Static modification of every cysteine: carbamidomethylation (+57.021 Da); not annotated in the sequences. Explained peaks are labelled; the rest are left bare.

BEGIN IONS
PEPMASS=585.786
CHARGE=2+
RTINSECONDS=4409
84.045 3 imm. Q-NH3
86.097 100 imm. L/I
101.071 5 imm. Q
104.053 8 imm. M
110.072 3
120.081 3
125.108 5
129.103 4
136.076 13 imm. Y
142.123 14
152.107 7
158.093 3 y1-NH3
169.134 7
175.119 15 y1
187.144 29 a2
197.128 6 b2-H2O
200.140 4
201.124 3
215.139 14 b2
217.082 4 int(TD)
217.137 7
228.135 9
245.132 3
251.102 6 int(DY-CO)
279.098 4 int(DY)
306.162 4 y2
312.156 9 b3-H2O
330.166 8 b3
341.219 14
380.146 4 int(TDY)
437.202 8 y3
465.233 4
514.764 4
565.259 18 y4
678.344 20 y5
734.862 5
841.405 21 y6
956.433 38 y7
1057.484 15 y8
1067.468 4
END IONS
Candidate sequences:
1. LTDYLQMMR | 99%
PTMs: none
Calculated monoisotopic mass: 1169.5573 Da
Explained intensity: 78%
Cleavages seen: 8 of 8
Protein match: Glutathione S-transferase, N-terminal domain (Pden_2769, A1B5Q9)
Residues: 176-184
Organism: Paracoccus denitrificans
Order not shown by the fragments: none

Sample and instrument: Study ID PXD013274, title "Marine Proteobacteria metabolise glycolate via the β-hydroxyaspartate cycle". Sample origin: Paracoccus denitrificans PD1222. Digestion enzyme: trypsin. The spectra were recorded on Q Exactive.